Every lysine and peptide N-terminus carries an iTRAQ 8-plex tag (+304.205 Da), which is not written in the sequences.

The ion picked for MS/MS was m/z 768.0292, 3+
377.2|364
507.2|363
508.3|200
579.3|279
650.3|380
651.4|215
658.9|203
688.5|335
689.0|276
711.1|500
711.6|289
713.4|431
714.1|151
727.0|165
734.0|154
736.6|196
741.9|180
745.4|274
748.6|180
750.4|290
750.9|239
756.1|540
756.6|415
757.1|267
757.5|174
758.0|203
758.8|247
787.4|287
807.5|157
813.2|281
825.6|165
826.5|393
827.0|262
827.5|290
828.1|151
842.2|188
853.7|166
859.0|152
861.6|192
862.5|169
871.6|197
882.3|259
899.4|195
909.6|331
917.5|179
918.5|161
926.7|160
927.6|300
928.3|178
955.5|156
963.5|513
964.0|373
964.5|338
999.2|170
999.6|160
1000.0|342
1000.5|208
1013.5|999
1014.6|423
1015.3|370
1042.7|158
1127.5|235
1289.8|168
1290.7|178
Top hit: GFGFITFTNPEHASDAMR
Est. probability: 0.99
Formula: C96[13C]7H152N27[15N]O30S; Calculated mass: 2301.1155 Da; Error: -21.6 ppm; Matched intensity: 40%; Backbone bonds with an ion: 10 of 17; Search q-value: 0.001; Protein: RNA binding motif protein 3 (Rbm3, A0A8I5ZVH4); Residues: 48-65; Taxon: Rattus norvegicus; Residues the ladder does not order: G1-F4, F7-T8, P10-E11, S14-D15, M17-R18
Ion assignments:
377.2  y3
507.2  y9²⁺
579.3  y5
650.3  y6
688.5  y12²⁺
713.4  b4
758.8  b11²⁺
787.4  y7
826.5  b5
827.0  b12²⁺
853.7  b13-H2O²⁺
899.4  y8-NH3
909.6  b6-H2O
927.6  b6
963.5  b15²⁺
999.2  b16²⁺
1013.5  y9
1014.6  y9+i
1127.5  y10
1289.8  b9

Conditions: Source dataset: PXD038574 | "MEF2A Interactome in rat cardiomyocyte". Sampled organism(s): Rattus norvegicus. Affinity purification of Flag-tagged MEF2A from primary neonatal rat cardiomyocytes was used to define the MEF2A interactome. Experimental condition: strain: Sprague Dawley; material: primary neonatal cardiomyocytes; treatment: anti-Flag immunoprecipitation; medium: DMEM/F12 with 10% fetal bovine serum; mixed conditions: 3 Flag-MEF2A transfected and 3 non-transfected control IPs. Enzymatic digestion was performed using trypsin. Mass spectrometer Orbitrap Fusion, fragmentation CID. Fragment tolerance: 0.5 m/z.